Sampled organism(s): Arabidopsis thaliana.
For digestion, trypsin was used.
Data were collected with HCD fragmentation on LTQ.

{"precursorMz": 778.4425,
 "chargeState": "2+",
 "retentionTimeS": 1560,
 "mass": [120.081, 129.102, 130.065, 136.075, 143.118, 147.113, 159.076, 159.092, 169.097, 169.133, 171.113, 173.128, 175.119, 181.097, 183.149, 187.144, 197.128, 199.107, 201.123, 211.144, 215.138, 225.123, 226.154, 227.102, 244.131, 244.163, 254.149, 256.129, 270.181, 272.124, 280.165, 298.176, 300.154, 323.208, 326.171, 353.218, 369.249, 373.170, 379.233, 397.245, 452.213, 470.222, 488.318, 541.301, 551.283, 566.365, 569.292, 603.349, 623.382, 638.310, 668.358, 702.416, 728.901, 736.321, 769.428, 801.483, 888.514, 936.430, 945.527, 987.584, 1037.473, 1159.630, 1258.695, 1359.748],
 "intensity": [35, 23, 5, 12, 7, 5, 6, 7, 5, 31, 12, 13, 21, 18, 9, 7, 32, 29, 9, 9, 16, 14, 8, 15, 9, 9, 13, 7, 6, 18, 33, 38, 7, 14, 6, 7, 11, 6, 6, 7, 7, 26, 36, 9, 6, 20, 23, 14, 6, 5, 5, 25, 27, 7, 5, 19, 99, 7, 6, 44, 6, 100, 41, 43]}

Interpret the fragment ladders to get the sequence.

For the precursor at m/z 778.4425 in charge state 2+, the neutral mass is 1554.870 Da.

y ions: C-terminus first, starting mass water plus a proton (19.018):
y1 175.119: +156.101 = R
y ion 488.318: +313.199 = a gap that this step does not resolve
y ion 603.349: +115.031 = D
y ion 702.416: +99.067 = V
y ion 801.483: +99.067 = V
y ion 888.514: +87.031 = S
y ion 987.584: +99.070 = V
y ion 1159.630: +172.046 = D(+57.02)
y ion 1258.695: +99.065 = V
y ion 1359.748: +101.053 = T
From the end of the y ladder to the whole peptide (MH+): 196.13 = a gap consistent with P + V

b-ion series, N-terminus onward, starting at 1.007 (a proton):
b2 197.128: +196.121 = a gap consistent with P + V
b3 298.176: +101.048 = T
b4 397.245: +99.069 = V
b5 569.292: +172.047 = D(+57.02)
b6 668.358: +99.066 = V

These singly charged ions give only part of the sequence: {196.121}TVD(cam)VSVVD{313.199}R.

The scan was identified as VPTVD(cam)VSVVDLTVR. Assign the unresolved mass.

Gap 196.121 -> VP (196.121)
Gap 313.199 -> LTV (313.200)
Total: 1554.862 Da calculated, 1554.870 Da from the precursor.

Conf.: very likely
Assignments:
y10	1159.630
y8	888.514
y9	987.584
y12	1359.748
y11	1258.695
b3	298.176
y4	488.318
b3-H2O	280.165
b2	197.128
a2	169.133
internal-PT	199.107
y13++	728.901
internal-PTVD(cam)	470.222
y6	702.416
b5	569.292
y1	175.119
y7	801.483
internal-VD(cam)	272.124
internal-PT-H2O	181.097
internal-LT	215.138
y5	603.349
internal-TV-CO	173.128
internal-PT-CO	171.113
a4	369.249
internal-VD(cam)-CO	244.131
a5	541.301
internal-TV	201.123
b4	397.245
internal-LT-CO	187.144
b4-H2O	379.233
b5-H2O	551.283
internal-TVD(cam)	373.170
a3	270.181
b6	668.358
precursor-H2O++	769.428